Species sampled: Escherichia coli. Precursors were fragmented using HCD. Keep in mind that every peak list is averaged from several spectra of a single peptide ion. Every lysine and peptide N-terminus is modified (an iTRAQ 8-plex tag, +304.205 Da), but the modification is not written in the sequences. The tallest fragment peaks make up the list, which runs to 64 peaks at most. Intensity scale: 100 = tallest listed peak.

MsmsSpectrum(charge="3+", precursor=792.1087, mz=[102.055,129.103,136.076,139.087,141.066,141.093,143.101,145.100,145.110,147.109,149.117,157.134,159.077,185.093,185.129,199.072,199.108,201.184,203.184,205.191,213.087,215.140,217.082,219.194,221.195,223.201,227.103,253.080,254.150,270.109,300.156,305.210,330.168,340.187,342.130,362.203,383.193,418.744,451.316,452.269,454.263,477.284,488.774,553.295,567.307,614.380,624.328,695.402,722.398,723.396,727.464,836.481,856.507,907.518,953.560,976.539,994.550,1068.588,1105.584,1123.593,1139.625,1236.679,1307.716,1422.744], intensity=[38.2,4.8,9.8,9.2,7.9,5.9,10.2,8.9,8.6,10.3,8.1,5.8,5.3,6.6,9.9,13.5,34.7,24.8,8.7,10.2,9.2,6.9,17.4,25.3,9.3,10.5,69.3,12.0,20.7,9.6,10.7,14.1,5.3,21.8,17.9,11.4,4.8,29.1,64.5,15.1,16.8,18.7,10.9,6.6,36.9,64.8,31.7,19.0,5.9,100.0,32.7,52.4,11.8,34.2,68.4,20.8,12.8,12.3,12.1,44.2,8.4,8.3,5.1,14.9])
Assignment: FDGVLASELADPQLYK (99%)
Mods: only the fixed ones
Elemental formula: C95[13C]14H172N24[15N]2O32
Calculated mass: 2373.3041 Da
Protein: Methionine--tRNA ligase (metG, P00959)
Peak assignments: imm(E) at 102.055, imm(Y) at 136.076, internal AS-H2O at 141.066, internal LA-CO at 157.134, internal AS at 159.077, internal DP-CO at 185.093, internal LA at 185.129, internal SE-H2O at 199.072, internal DP at 213.087, internal SE at 217.082, internal LAD at 300.156, tag ion at 305.210, internal SEL at 330.168, y1 at 451.316, b2 at 567.307, y2 at 614.380, b3 at 624.328, a4 at 695.402, b4 at 723.396, y3 at 727.464, b5 at 836.481, b6 at 907.518, b7-H2O at 976.539, b7 at 994.550, b8-H2O at 1105.584, b8 at 1123.593, b9 at 1236.679, b10 at 1307.716, b11 at 1422.744